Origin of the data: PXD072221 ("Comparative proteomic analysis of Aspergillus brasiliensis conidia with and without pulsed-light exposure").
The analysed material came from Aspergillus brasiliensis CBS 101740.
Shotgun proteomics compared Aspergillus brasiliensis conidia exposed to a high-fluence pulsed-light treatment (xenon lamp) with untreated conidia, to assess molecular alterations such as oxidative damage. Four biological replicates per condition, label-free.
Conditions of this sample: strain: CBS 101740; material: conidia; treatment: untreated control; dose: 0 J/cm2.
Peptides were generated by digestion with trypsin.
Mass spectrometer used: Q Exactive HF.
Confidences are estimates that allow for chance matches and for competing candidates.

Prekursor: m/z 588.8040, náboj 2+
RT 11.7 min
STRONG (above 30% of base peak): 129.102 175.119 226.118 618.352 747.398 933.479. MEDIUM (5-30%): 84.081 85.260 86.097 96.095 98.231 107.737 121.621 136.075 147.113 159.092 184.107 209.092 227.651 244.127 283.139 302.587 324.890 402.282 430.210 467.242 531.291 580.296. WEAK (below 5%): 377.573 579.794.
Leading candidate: DKWESEVKR - near certain
Chemical formula: C51H81N15O17
Mass error: -0.0 ppm
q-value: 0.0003
Protein match: linoleate 8R-lipoxygenase (ASPBRDRAFT_127895, A0A1L9UH05)
Residues: 719-727
Neutral mass: 1175.593 Da
Order taken from the database: S5-E6, V7-K8
Peak assignments: 84.08: K-NH3 immonium; 159.09: W immonium; 175.12: y1; 226.12: b2-H2O; 244.13: b2; 402.28: y3; 430.21: b3; 467.24: y7^2; 531.29: y8^2; 579.79: precursor-H2O^2; 580.30: precursor-NH3^2; 618.35: y5; 747.40: y6; 933.48: y7